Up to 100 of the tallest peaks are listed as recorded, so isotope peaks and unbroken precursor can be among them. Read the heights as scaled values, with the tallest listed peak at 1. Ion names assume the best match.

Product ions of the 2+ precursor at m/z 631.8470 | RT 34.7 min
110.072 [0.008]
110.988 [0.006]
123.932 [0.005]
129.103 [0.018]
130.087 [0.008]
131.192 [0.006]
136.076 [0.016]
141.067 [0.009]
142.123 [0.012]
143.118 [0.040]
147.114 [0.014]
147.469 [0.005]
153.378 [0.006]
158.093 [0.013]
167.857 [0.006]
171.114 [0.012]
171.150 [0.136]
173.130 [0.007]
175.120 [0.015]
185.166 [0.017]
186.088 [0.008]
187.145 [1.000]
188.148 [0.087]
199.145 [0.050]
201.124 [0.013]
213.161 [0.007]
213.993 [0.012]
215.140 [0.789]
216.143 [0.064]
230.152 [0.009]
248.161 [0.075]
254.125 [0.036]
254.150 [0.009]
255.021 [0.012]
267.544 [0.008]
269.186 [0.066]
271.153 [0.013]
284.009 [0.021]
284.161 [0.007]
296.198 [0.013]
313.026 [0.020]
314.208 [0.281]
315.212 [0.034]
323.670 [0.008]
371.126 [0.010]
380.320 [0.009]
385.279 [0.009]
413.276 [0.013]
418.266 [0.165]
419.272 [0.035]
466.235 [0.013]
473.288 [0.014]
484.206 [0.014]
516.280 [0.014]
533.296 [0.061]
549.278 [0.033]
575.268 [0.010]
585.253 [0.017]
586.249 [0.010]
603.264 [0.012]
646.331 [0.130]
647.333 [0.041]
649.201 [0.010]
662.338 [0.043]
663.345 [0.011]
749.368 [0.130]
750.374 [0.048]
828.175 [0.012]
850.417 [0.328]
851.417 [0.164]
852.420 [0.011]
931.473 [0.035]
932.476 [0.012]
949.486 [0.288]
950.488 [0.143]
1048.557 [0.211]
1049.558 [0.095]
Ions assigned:
* 147.114 = y1 +K
* 248.161 = y2 +T
* 418.266 = y4 +GI
* 533.296 = y5 +D
* 662.338 = y6 +E
* 749.368 = y7 +S
* 850.417 = y8 +T
* 949.486 = y9 +V
* 1048.557 = y10 +V
* 215.140 = b2 +TL
* 314.208 = b3 +V
* 413.276 = b4 +V
* 129.103 = y1-H2O
* 130.087 = y1-NH3
* 230.152 = y2-H2O
* 931.473 = y9-H2O
* 296.198 = b3-H2O
* 187.145 = a2
* 385.279 = a4
* 143.118 = internal GI-CO
* 171.114 = internal GI
* 171.150 = internal VV-CO
* 173.130 = internal VT-CO
* 185.166 = internal LV-CO
* 199.145 = internal VV
* 201.124 = internal VT
* 213.161 = internal LV
* 188.148 = a2 isotope
* 216.143 = b2 isotope
* 315.212 = b3 isotope
* 419.272 = y4 isotope
* 663.345 = y6 isotope
* 750.374 = y7 isotope
* 851.417 = y8 isotope
* 852.420 = y8 2nd isotope
* 932.476 = y9-H2O isotope
* 950.488 = y9 isotope
* 1049.558 = y10 isotope
Match: TLVVTSEDGITK - 99%
PTMs: none
Chemical formula: C54H95N13O21
Theoretical neutral mass: 1261.6765 Da
Precursor mass error: +2.3 ppm
Matched intensity: 87%
Bonds covered: 9 of 11
Source protein: Enoyl-CoA delta isomerase 2 (ECI2, O75521)
Taxon: Homo sapiens

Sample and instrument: Origin (species): Homo sapiens. The peptide ions were fragmented by HCD.